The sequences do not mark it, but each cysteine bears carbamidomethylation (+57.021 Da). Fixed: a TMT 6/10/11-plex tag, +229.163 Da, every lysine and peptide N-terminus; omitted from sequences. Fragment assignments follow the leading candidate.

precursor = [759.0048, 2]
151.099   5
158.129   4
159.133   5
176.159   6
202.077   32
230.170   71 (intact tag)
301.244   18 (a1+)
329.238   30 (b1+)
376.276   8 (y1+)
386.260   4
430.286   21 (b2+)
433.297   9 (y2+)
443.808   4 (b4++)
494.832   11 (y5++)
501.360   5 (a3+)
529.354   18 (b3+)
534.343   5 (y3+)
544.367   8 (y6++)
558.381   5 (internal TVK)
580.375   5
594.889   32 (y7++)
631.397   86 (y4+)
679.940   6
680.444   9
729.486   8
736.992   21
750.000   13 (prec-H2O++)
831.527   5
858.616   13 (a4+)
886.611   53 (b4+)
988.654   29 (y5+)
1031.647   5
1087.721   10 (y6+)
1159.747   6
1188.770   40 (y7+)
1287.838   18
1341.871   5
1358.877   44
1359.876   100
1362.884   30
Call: VTVKPTGK - confident
Modifications: only the fixed ones; Formula: C61[13C]12H128N13[15N]3O17; Calculated mass: 1515.9957 Da; Error: -0.4 ppm; Matched intensity: 61%; Backbone bonds with an ion: 7 of 7; Protein match: T9SS type A sorting domain-containing protein (EU348_02120, A0A411DI76); Precursor neutral mass: 1515.995 Da

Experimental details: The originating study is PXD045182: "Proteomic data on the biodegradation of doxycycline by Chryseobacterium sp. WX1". Organism(s): Chryseobacterium sp. P567. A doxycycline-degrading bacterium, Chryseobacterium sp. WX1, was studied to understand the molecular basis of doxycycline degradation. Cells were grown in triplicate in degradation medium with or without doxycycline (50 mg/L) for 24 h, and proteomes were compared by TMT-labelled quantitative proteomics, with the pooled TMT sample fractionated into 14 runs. Sample details: strain: WX1; material: cells; time: 24 h; medium: doxycycline degradation medium. Protein digestion was performed with trypsin. The instrument was Orbitrap Exploris 480, and the fragmentation method was HCD.